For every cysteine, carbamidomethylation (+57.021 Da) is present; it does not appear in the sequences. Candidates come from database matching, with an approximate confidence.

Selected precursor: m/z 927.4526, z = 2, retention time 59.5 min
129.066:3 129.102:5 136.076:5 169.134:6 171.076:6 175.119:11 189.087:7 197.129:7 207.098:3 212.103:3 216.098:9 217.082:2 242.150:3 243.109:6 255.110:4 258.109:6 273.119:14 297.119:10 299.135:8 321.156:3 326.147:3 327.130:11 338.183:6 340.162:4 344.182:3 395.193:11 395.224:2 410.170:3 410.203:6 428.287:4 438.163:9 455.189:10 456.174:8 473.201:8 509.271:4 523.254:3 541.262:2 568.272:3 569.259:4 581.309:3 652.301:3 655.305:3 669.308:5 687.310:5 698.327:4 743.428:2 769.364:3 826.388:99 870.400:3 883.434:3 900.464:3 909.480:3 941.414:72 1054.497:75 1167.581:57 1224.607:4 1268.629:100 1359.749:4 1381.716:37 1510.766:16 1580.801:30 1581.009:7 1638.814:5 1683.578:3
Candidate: TNGAEITLLDGATCVYR 99%
Modifications: only the fixed ones; Chemical formula: C78H128N22O28S; Theoretical neutral mass: 1852.8989 Da; Precursor error: -4.5 ppm; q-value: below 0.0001
Ion assignments: 129.07 [int GA], 136.08 [imm(Y)], 175.12 [y1], 216.10 [b2], 243.11 [int NGA], 255.11 [b3-H2O], 258.11 [int GAE], 273.12 [b3], 321.16 [y2-NH3], 326.15 [b4-H2O], 327.13 [b4-NH3], 338.18 [y2], 344.18 [int EIT], 455.19 [b5-H2O], 456.17 [b5-NH3], 473.20 [b5], 568.27 [b6-H2O], 569.26 [b6-NH3], 698.33 [y5], 769.36 [y6], 826.39 [y7], 941.41 [y8], 1054.50 [y9], 1167.58 [y10], 1268.63 [y11], 1381.72 [y12], 1510.77 [y13], 1638.81 [y15]

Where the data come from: The sample was sourced from Schistosoma mansoni. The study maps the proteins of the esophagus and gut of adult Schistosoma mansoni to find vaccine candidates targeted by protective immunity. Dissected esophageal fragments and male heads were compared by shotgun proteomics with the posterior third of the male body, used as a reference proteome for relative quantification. Cleavage enzyme: trypsin.